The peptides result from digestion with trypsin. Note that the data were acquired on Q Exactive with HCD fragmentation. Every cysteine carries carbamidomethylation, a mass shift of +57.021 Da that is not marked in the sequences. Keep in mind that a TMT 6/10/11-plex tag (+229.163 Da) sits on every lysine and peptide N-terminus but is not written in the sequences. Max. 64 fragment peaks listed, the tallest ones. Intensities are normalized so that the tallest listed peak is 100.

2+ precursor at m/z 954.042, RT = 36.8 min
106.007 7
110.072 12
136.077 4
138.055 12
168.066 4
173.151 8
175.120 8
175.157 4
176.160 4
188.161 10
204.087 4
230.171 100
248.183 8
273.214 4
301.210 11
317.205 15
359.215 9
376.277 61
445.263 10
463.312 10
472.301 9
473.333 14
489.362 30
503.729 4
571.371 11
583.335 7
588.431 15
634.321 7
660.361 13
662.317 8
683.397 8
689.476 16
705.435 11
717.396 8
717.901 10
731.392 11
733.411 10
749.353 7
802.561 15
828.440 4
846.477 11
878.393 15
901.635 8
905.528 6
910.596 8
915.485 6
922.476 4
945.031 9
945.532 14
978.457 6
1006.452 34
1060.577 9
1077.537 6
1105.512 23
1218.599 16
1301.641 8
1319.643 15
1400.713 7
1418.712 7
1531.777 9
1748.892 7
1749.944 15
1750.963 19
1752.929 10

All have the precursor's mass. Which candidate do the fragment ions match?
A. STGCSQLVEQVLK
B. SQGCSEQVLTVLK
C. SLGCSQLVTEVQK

Select B (SQGCSEQVLTVLK). b and y ions matched in the spectrum: 7 for A, 17 for B and 3 for C.

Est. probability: 0.99
Fragment matches: y(1) = 376.28, y(2) = 489.36, y(3) = 588.43, y(4) = 689.48, y(5) = 802.56, y(6) = 901.64, b(1) = 317.21, b(2) = 445.26, b(4) = 662.32, b(5) = 749.35, b(6) = 878.39, b(7) = 1006.45, b(8) = 1105.51, b(9) = 1218.60, b(10) = 1319.64, b(11) = 1418.71, b(12) = 1531.78, b(10)-H2O = 1301.64, b(11)-H2O = 1400.71, a(4) = 634.32, a(7) = 978.46, prec-H2O++ = 945.03, prec-NH3++ = 945.53, cleaved tag = 230.17